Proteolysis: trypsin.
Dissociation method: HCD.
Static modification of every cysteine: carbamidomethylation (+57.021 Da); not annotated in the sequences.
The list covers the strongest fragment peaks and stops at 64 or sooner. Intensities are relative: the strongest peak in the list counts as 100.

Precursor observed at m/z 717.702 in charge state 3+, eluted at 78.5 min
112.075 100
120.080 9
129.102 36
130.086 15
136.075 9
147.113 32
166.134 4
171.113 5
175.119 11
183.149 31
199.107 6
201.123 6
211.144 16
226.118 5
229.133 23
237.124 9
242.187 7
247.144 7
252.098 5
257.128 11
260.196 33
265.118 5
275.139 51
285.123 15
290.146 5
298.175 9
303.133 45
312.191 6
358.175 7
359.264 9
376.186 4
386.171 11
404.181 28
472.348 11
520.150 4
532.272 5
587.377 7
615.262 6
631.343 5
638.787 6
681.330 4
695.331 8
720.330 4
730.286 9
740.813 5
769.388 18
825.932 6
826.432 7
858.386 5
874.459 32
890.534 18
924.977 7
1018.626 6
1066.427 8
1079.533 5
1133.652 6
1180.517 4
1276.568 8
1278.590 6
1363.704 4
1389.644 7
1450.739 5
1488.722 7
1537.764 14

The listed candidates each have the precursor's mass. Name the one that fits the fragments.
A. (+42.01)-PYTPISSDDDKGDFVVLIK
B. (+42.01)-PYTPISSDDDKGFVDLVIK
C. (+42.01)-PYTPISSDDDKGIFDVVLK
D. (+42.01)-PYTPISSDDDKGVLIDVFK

Option B: (+42.01)-PYTPISSDDDKGFVDLVIK.

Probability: 99%
Ions assigned: 112.075 [a1], 120.080 [imm F], 129.102 [y1-H2O], 130.086 [y1-NH3], 136.075 [imm Y], 147.113 [y1], 171.113 [internal TP-CO], 183.149 [internal PI-CO], 199.107 [internal TP], 201.123 [internal IS], 211.144 [internal PI], 237.124 [internal YT-CO], 242.187 [y2-H2O], 247.144 [internal FV], 260.196 [y2], 265.118 [internal YT], 275.139 [a2], 285.123 [b2-H2O], 298.175 [internal PIS], 303.133 [b2], 312.191 [internal TPI], 359.264 [y3], 376.186 [a3], 386.171 [b3-H2O], 404.181 [b3], 472.348 [y4], 587.377 [y5], 615.262 [internal PISSDD], 769.388 [y14^2+], 825.932 [y15^2+], 826.432 [y15^2+ isotope], 874.459 [y16^2+], 890.534 [y8], 924.977 [y17^2+], 1018.626 [y9], 1133.652 [y10], 1363.704 [y12], 1450.739 [y13], 1537.764 [y14]